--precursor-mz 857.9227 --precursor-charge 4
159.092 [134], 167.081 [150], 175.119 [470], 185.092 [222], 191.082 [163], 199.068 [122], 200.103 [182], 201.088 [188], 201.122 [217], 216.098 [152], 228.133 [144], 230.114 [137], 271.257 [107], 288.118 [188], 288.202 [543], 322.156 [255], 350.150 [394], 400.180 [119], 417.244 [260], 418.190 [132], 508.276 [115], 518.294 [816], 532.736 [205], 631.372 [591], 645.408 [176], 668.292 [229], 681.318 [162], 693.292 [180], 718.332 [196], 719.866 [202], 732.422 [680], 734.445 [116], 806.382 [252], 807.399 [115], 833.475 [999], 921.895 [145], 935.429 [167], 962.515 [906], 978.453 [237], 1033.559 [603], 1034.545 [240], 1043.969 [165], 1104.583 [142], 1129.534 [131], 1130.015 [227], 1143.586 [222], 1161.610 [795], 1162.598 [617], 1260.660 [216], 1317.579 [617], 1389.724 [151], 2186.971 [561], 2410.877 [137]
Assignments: 159.09 -> imm(W), 175.12 -> y1+, 200.10 -> int(GAA), 201.09 -> int(AE), 201.12 -> int(TV), 216.10 -> int(SQ), 228.13 -> int(VGA), 230.11 -> int(TQ), 288.12 -> int(SAE), 288.20 -> y2+, 322.16 -> a2+, 350.15 -> b2+, 417.24 -> y3+, 418.19 -> int(TTQS), 508.28 -> y9-H2O++, 518.29 -> y4+, 631.37 -> y5+, 693.29 -> b5+, 732.42 -> y6+, 806.38 -> b6+, 833.48 -> y7+, 935.43 -> b7+, 962.52 -> y8+, 1033.56 -> y9+, 1104.58 -> y10+, 1143.59 -> y11-H2O+, 1161.61 -> y11+, 1260.66 -> y12+, 1389.72 -> y13+
Candidates:
#1 YWSQQIEESTTVVTTQSAEVGAAETTLTELR	99%
Modified residues: none; Calculated monoisotopic mass: 3427.6631 Da; Mass error: -0.4 ppm; Protein's organism: Homo sapiens; Measured neutral mass: 3427.662 Da; Order taken from the database: Y1-W2, S3-Q5, E8-A18

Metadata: organism=Homo sapiens. Conditions of this sample: material: cells; extract: streptavidin pull-down of biotinylated proteins. Digestion protease: trypsin. Data were collected on Q Exactive HF. Fragment m/z values are singly charged equivalents where a charge could be assigned, and as recorded otherwise.